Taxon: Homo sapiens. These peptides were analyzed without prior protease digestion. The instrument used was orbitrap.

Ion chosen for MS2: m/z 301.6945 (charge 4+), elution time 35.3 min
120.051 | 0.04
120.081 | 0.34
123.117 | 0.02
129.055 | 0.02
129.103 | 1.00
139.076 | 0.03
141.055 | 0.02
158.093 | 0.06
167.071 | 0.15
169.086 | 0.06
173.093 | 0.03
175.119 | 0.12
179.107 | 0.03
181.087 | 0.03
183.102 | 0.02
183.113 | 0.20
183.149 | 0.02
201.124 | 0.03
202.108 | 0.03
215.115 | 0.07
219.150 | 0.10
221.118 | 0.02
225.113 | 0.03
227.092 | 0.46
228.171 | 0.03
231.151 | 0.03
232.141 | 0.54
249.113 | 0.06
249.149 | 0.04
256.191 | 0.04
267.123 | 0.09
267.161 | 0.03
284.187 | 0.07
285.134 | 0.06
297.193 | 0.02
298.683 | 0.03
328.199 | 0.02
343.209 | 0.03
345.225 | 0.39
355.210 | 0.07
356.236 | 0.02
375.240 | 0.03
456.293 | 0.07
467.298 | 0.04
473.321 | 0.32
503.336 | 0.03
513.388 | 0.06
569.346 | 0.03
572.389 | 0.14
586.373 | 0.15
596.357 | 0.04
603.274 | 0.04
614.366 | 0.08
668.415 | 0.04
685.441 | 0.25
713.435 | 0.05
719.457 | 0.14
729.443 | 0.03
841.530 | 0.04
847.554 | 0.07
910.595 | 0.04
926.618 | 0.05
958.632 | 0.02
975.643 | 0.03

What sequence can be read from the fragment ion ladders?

The precursor ion (m/z 301.6945, charge 4+) has a neutral mass of 1202.749 Da.

y-ion series, C-terminus onward, starting at 19.018 (water plus a proton):
y1 175.119: +156.101 = R
y2 232.141: +57.022 = G
y3 345.225: +113.084 = L/I
y4 473.321: +128.096 = K
y5 572.389: +99.068 = V
y6 719.457: +147.068 = F
y7 847.554: +128.097 = K
y8 975.643: +128.089 = K
From the last y ion up to MH+: 228.11 = a gap consistent with D + L/I, or E + V, or M + P

Together the steps give [228.11]KKFVKLGR, with each open stretch written as its mass. I and L are not distinguished.

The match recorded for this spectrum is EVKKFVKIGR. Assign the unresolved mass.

The gap of 228.11 is EV, calculated 228.111.
Peptide mass: 1202.750 Da (calculated).

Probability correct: 0.99
Ion assignments:
mz,ion
232.141,y2
345.225,y3
120.081,Imm-F
473.321,y4
719.457,y6
572.389,y5
175.119,y1
614.366,b5-18
215.115,y2-17
847.554,y7
456.293,y4-17
158.093,y1-17
713.435,b6-18
467.298,b4-18
841.530,b7-18
503.336,internal-VKKF
228.171,internal-VK
201.124,a2
975.643,y8
375.240,internal-KFV
328.199,y3-17
297.193,prec-18^4